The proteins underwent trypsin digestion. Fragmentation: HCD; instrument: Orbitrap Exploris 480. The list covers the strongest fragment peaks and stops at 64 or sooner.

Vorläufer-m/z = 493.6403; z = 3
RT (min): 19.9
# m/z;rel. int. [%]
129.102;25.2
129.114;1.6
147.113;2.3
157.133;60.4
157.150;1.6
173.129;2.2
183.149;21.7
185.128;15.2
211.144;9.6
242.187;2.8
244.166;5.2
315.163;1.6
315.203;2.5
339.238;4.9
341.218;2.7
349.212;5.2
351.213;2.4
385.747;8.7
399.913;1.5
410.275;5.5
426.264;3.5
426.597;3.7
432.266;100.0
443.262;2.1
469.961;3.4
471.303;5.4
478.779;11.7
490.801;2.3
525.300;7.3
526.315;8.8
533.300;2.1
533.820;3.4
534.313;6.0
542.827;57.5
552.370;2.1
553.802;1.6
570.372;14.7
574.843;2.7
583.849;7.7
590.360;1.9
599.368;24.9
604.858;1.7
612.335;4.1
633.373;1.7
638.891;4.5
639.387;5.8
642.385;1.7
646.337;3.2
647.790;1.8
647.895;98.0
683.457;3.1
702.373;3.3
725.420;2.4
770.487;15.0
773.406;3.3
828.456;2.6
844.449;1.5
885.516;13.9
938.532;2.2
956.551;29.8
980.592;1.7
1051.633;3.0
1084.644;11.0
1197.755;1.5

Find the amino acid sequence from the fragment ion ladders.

Precursor: m/z 493.6403; charge: 3+; neutral mass: 1477.899 Da.

The y series goes from the C-terminus, and its starting value is water plus a proton (19.018):
y1 147.113: +128.095 = K
y2 244.166: +97.053 = P
y3 315.203: +71.037 = A
y4 471.303: +156.100 = R
y5 570.372: +99.069 = V
y6 683.457: +113.085 = L/I
y7 770.487: +87.030 = S
y8 885.516: +115.029 = D
y9 956.551: +71.035 = A
y10 1084.644: +128.093 = K
MH+ minus the last y ion: 394.26 = an unread stretch

From these steps alone: [gap 394.26]KADSLVRAPK. Mass does not tell L from I, so L stands for either.

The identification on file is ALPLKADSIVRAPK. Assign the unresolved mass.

394.26 Da is ALPL, whose residues add up to 394.258.
Whole peptide: calculated 1477.898 Da, measured 1477.899.

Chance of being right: 99%
Peak annotations: 129.102 = y1-H2O+ | 129.114 = Imm-R | 147.113 = y1+ | 157.133 = a2+ | 183.149 = int LP-CO | 185.128 = b2+ | 211.144 = int LP | 242.187 = int LK | 244.166 = y2+ | 315.163 = int KAD | 315.203 = y3+ | 339.238 = int PLK | 385.747 = y7++ | 399.913 = y11+++ | 410.275 = int PLKA | 432.266 = y12+++ | 443.262 = y8++ | 469.961 = y13+++ | 471.303 = y4+ | 478.779 = y9++ | 525.300 = int PLKAD | 533.820 = y10-H2O++ | 534.313 = y10-NH3++ | 542.827 = y10++ | 570.372 = y5+ | 590.360 = y11-H2O++ | 599.368 = y11++ | 612.335 = int PLKADS | 638.891 = y12-H2O++ | 639.387 = y12-NH3++ | 647.895 = y12++ | 683.457 = y6+ | 770.487 = y7+ | 885.516 = y8+ | 938.532 = y9-H2O+ | 956.551 = y9+ | 1084.644 = y10+